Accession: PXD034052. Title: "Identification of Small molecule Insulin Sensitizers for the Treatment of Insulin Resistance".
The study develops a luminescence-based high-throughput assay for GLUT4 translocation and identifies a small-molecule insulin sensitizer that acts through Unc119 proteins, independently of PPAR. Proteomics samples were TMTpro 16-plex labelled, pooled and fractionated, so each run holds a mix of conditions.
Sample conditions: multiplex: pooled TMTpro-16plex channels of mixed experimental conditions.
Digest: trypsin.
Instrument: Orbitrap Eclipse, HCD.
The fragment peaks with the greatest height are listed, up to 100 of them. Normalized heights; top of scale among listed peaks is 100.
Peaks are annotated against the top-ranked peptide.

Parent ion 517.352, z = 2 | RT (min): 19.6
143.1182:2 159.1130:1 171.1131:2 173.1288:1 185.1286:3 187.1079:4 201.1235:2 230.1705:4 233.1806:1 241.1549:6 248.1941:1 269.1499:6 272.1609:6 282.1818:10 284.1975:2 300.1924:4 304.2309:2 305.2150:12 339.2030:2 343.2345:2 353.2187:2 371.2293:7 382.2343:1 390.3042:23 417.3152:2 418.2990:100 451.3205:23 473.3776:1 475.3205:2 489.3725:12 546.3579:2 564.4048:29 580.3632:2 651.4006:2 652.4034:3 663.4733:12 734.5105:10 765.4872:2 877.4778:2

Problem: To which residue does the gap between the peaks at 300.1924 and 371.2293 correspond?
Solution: Gap: 71.0369 | Match: alanine (A) | Residue mass: 71.0371

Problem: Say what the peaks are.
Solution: 451.3205 is y_1 | 564.4048 is y_2 | 663.4733 is y_3 | 734.5105 is y_4 | 187.1079 is b_2 | 300.1924 is b_3 | 371.2293 is b_4 | 282.1818 is b_3-H2O | 353.2187 is b_4-H2O | 159.1130 is a_2 | 343.2345 is a_4 | 272.1609 is int SIA | 284.1975 is int IAV | 305.2150 is tag ion

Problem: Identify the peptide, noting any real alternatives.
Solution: VSIAVIK(+304.21)
How sure: almost certain, 99%